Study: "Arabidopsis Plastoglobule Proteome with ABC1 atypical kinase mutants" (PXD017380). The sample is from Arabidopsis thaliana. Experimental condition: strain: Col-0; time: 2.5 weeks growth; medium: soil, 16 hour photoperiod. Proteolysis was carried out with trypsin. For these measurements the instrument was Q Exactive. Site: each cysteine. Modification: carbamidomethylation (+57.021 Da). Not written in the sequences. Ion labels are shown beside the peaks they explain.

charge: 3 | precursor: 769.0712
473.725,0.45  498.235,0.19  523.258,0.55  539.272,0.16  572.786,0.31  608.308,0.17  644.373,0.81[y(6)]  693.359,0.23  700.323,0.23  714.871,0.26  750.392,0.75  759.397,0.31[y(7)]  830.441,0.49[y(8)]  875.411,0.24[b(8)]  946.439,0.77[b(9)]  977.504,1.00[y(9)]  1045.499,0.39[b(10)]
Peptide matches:
* M[+15.9949]PDVAMTLAVVALFADGPTTIR (confidence 45%)
* MPDVAM[+15.9949]TLAVVALFADGPTTIR (confidence 40%)
Localization is not certain.